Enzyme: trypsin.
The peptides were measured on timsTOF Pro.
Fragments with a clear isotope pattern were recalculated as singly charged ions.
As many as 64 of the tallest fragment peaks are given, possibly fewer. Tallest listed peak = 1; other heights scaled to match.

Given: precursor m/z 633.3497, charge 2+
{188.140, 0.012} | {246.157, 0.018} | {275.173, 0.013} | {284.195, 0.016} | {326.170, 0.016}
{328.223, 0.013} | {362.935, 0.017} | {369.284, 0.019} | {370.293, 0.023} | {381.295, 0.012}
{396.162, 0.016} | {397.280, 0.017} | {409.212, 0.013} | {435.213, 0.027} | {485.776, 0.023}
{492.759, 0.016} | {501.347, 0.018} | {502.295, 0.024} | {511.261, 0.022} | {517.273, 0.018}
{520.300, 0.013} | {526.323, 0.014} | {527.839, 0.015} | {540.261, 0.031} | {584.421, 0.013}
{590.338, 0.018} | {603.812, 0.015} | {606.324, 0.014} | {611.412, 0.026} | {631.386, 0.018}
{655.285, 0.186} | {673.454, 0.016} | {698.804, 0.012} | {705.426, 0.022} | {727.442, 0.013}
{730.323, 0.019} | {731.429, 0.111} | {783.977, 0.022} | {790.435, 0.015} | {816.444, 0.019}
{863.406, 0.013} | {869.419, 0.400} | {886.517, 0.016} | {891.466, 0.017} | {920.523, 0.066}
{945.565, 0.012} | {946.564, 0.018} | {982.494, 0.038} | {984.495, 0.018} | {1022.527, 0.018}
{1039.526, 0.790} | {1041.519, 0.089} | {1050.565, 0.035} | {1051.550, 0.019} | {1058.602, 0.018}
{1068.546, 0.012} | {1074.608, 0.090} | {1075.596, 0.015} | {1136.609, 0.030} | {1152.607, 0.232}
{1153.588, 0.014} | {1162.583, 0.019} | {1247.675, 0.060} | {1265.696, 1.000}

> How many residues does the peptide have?
Residues: 10.

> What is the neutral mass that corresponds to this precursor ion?
Applying (m/z − 1.00728) × 2 yields 1264.685 Da.

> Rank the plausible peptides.
LIGIK(hib)DMYAR 90%

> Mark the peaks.
246.157 -> y2; 284.195 -> b3; 328.223 -> int. IK(hib); 369.284 -> a4; 397.280 -> b4; 409.212 -> y3; 435.213 -> y6 2+; 511.261 -> y8-H2O 2+; 540.261 -> y4; 611.412 -> b5; 655.285 -> y5; 869.419 -> y6; 982.494 -> y7; 1039.526 -> y8; 1152.607 -> y9; 1265.696 -> parent

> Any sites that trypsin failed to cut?
None.

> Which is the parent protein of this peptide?
Small ribosomal subunit protein uS5m (Mrps5, Q99N87), residues 328 to 337.

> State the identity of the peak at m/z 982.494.
mz=982.494; ion=y7; description=the last 7 residues (IKDMYAR), charge 1+